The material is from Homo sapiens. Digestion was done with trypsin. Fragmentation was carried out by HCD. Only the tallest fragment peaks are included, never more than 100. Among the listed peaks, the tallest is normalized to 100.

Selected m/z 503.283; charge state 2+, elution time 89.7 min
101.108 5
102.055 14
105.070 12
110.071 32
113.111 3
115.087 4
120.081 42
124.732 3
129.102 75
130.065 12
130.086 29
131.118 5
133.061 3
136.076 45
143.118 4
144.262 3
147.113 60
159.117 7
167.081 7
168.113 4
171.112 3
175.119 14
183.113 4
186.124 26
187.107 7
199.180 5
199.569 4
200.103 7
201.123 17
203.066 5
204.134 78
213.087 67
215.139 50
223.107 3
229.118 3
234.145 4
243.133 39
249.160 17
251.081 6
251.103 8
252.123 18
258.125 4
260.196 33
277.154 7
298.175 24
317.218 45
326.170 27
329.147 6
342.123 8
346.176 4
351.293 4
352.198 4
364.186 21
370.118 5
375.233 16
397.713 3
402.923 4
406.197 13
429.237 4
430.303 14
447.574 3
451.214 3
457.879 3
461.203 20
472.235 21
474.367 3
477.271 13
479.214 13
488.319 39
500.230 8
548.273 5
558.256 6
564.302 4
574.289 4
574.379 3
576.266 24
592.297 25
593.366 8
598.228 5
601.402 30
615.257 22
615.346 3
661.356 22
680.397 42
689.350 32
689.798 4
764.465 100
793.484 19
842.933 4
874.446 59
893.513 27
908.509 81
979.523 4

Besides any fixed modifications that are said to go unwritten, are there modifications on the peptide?
Yes, it carries deamidation on N2.

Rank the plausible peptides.
PN[+0.9840]LSYIIGK, probability 0.99

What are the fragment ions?
101.11: imm(K), 129.10: y1-H2O, 130.09: y1-NH3, 136.08: imm(Y), 147.11: y1, 186.12: y2-H2O, 187.11: y2-NH3, 204.13: y2, 213.09: b2, 298.18: a3, 317.22: y3, 326.17: b3, 346.18: int. LSY-H2O, 364.19: int. LSY, 430.30: y4, 477.27: int. LSYI, 479.21: int. N[+0.9840]LSY, 548.27: a5, 558.26: b5-H2O, 576.27: b5, 593.37: y5, 661.36: a6, 680.40: y6, 689.35: b6, 793.48: y7, 908.51: y8

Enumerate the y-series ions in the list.
y1, y2, y3, y4, y5, y6, y7 and y8.

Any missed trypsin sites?
No, none.

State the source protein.
Complement C3 (C3, P01024), residues 1616 to 1624.

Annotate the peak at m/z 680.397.
At m/z 680.397: y6, corresponding to the last 6 residues (SYIIGK), charge 1+.